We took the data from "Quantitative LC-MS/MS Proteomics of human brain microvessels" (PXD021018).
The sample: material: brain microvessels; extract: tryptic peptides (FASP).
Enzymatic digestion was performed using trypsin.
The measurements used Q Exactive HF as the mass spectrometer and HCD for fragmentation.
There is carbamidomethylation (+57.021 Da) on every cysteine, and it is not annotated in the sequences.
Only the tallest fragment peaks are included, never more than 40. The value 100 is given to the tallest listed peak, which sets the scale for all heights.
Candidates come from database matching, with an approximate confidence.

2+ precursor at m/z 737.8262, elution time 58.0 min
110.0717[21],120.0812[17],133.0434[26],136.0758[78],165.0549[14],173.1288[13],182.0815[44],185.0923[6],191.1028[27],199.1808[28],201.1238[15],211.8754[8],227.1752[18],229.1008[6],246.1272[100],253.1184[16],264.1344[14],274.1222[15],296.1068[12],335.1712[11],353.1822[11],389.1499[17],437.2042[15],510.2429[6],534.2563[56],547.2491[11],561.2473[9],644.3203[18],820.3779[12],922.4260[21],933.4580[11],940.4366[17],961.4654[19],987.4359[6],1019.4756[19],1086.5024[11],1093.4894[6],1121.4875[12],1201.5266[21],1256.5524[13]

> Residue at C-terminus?
Alanine, A.

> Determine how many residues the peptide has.
Number of residues: 12.

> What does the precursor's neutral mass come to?
It comes to 1473.638 Da, via (m/z − 1.00728) × 2.

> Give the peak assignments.
191.1028 → y2 +TA
987.4359 → y8
1086.5024 → y9 +V
1201.5266 → y10 +D
274.1222 → b2 +CI
389.1499 → b3 +D
644.3203 → b5 +VR
961.4654 → b8 +PGY
1121.4875 → b9 +C
561.2473 → b9++
133.0434 → a1
246.1272 → a2
933.4580 → a8
1093.4894 → a9
136.0758 → immonium Y

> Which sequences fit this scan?
CIDVRPGYCYTA (99%)

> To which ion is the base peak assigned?
m/z 246.1272, ion a2, the first 2 residues (CI), charge 1+, minus CO.